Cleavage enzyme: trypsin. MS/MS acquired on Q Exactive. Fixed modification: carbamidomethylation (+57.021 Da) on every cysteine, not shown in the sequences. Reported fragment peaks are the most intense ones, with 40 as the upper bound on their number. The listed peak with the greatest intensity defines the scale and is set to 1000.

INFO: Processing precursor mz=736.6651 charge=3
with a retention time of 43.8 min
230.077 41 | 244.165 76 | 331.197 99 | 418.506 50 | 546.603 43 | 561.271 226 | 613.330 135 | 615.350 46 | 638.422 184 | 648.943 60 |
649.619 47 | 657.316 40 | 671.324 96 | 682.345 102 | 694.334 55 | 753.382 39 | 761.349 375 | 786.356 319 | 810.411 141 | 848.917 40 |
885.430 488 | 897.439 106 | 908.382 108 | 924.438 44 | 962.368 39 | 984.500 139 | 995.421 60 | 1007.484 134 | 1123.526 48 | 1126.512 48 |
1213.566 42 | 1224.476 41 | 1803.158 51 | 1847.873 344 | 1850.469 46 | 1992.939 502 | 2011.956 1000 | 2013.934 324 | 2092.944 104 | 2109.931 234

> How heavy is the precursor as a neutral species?
Take the m/z, subtract 1.00728, multiply what remains by 3, and you get 2206.973 Da.

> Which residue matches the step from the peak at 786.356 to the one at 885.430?
It works out to 99.074, which fits valine (V) (residue mass 99.068).

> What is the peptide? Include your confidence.
KQDGVEEVVNDSGAS[Phospho]PNASPK
ID confidence: very high

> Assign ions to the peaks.
244.165	y2
331.197	y3
613.330	y6
657.316	b6
682.345	y7-H3PO4
753.382	y8-H3PO4
786.356	b7
810.411	y9-H3PO4
885.430	b8
897.439	y10-H3PO4
908.382	y9
984.500	b9
995.421	y10
1126.512	y12-H3PO4
1213.566	b11
1224.476	y12